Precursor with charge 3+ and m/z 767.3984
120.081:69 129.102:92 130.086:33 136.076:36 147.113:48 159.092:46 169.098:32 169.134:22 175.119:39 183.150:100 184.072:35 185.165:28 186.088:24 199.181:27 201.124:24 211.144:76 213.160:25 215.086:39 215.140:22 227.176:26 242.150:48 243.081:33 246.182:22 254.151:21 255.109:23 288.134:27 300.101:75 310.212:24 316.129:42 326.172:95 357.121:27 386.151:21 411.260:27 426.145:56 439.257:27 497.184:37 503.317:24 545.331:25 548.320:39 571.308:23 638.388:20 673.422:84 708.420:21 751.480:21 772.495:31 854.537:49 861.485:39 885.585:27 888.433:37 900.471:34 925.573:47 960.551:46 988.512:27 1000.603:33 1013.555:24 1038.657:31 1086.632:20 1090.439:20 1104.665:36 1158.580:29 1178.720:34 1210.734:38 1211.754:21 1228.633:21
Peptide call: NASMVDEDEVPLDIVGIGSIVK - 90%
Formula: C99H166N24O36S | Calculated monoisotopic mass: 2299.1617 Da | Matched intensity: 23% | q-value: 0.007
Fragment ions: 147.113 y1, 246.182 y2, 503.317 y5, 673.422 y7, 772.495 y8, 885.585 y9, 1000.603 y10, 1210.734 y12, 186.088 b2, 1090.439 b10, 129.102 y1-H2O, 130.086 y1-NH3, 215.140 y4-NH3²⁺, 255.109 b3-H2O, 386.151 b4-H2O

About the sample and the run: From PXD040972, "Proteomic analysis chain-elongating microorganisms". The sample: organism: Clostridium kluyveri-dominated enrichment culture; material: cell pellet; medium: mineral medium. Digestion protease: trypsin. Acquired on Q Exactive with HCD.